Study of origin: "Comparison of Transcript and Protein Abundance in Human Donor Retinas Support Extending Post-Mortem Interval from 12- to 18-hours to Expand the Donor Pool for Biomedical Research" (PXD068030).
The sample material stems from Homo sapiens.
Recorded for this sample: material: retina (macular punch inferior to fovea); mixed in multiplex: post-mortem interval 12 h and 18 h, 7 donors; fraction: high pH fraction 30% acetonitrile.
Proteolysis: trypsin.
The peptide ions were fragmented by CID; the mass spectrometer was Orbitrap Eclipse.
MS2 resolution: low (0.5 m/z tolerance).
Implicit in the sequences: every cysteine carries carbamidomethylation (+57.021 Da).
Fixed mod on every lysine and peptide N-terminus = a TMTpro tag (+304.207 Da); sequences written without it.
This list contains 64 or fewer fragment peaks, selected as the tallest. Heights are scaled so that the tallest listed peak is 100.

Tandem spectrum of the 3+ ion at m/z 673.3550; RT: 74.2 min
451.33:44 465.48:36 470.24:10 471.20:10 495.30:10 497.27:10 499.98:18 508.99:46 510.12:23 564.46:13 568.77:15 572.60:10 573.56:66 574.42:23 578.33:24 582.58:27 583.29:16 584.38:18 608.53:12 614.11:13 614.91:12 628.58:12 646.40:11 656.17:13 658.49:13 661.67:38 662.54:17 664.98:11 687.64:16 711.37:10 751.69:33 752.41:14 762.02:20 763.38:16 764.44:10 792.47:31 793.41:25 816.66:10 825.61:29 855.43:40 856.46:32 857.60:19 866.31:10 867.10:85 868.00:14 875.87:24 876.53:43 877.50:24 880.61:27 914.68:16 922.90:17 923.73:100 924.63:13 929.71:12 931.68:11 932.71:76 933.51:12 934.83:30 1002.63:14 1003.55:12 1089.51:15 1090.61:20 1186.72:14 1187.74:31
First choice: EVQMHSFPLQFTLH (prob. 99%)
PTMs: only the fixed ones | Elemental formula: C87[13C]7H141N21[15N]2O24S | Monoisotopic mass: 2017.0416 Da | Precursor mass error: +0.8 ppm | Bonds covered: 6 of 13 | Organism: Homo sapiens | Precursor neutral mass: 2017.043 Da | Peptide ends: one end was not made by the enzyme
Peak assignments:
451.33 44 unknown
465.48 36 b5^2
470.24 10 unknown
471.20 10 unknown
495.30 10 unknown
497.27 10 unknown
499.98 18 unknown
508.99 46 b6^2
510.12 23 unknown
564.46 13 unknown
568.77 15 unknown
572.60 10 unknown
573.56 66 b7-H2O^2
574.42 23 unknown
578.33 24 unknown
582.58 27 b7^2
583.29 16 unknown
584.38 18 unknown
608.53 12 unknown
614.11 13 y10^2
614.91 12 unknown
628.58 12 unknown
646.40 11 unknown
656.17 13 unknown
658.49 13 unknown
661.67 38 unknown
662.54 17 unknown
664.98 11 unknown
687.64 16 b9^2
711.37 10 unknown
751.69 33 b10^2
752.41 14 unknown
762.02 20 unknown
763.38 16 unknown
764.44 10 unknown
792.47 31 b4
793.41 25 unknown
816.66 10 unknown
825.61 29 unknown
855.43 40 y7
856.46 32 unknown
857.60 19 unknown
866.31 10 unknown
867.10 85 unknown
868.00 14 unknown
875.87 24 unknown
876.53 43 unknown
877.50 24 unknown
880.61 27 unknown
914.68 16 unknown
922.90 17 unknown
923.73 100 unknown
924.63 13 unknown
929.71 12 b5
931.68 11 unknown
932.71 76 unknown
933.51 12 unknown
934.83 30 unknown
1002.63 14 y8
1003.55 12 unknown
1089.51 15 y9
1090.61 20 unknown
1186.72 14 unknown
1187.74 31 unknown